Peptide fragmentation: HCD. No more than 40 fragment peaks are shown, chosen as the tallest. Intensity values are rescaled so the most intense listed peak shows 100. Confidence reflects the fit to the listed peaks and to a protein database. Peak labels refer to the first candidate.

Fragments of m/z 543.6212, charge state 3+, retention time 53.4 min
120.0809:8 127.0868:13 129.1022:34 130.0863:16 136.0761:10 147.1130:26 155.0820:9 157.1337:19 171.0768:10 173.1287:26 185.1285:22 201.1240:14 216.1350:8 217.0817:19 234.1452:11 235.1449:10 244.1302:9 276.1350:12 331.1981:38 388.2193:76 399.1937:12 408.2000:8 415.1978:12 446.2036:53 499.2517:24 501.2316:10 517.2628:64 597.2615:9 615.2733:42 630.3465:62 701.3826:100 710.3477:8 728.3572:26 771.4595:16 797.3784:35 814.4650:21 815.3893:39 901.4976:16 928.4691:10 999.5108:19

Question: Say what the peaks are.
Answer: 147.11 -> y1, 234.15 -> y2, 331.20 -> y3, 388.22 -> y4, 517.26 -> y5, 630.35 -> y6, 701.38 -> y7, 814.47 -> y8, 901.50 -> y9, 244.13 -> b2, 501.23 -> b5, 615.27 -> b7, 728.36 -> b8, 815.39 -> b9, 408.20 -> b9++, 928.47 -> b10, 999.51 -> b11, 129.10 -> y1-H2O, 130.09 -> y1-NH3, 499.25 -> y5-H2O, 597.26 -> b7-H2O, 710.35 -> b8-H2O, 797.38 -> b9-H2O, 399.19 -> b9-H2O++, 216.14 -> a2, 127.09 -> GP-CO internal, 155.08 -> GP internal, 157.13 -> LA-CO internal, 173.13 -> LS-CO internal, 185.13 -> LA internal, 201.12 -> LS internal

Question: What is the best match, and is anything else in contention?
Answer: KDAGEGGLSLAIEGPSK [0.99]

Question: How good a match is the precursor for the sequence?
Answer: Theoretical m/z = 543.6212, thus error = 0.0 ppm.

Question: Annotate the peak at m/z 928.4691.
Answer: Assignment for m/z 928.4691: b10, i.e. the first 10 residues (KDAGEGGLSL), charge 1+.

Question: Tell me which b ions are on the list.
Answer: b2, b5, b7, b8, b9, b10 and b11.